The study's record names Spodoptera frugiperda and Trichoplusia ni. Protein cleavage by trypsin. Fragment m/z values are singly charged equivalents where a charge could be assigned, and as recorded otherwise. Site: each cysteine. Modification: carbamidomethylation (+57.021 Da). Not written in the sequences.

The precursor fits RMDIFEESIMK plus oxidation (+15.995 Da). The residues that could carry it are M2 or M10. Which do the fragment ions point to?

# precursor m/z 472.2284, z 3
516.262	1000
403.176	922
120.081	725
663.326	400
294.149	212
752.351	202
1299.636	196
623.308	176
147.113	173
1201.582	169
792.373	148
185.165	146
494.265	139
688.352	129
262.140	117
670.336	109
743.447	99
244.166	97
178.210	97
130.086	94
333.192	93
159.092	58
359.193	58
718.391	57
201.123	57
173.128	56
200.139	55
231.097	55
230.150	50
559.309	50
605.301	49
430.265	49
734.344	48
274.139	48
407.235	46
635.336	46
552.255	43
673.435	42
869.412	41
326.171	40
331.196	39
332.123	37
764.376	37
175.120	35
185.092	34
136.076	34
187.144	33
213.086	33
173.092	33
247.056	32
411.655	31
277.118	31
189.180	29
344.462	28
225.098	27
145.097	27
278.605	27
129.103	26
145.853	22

RMDIFEESIM(ox)K, modified at M10. The assignment to M10 agrees with b3 at 403.176, b4 at 516.262 and b5 at 663.326, while the assignment to M2 does not.

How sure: confident
Labelled peaks: 120.08 (imm(F)), 129.10 (y1-H2O), 130.09 (y1-NH3), 147.11 (y1), 173.13 (SI-CO internal), 201.12 (SI internal), 230.15 (y2-CH4SO), 277.12 (FE internal), 294.15 (y2), 403.18 (b3), 407.24 (y3), 430.27 (y4-CH4SO), 494.27 (y4), 516.26 (b4), 559.31 (y5-CH4SO), 605.30 (y5-H2O), 623.31 (y5), 635.34 (a5), 663.33 (b5), 688.35 (y6-CH4SO), 734.34 (y6-H2O), 752.35 (y6), 764.38 (a6), 792.37 (b6)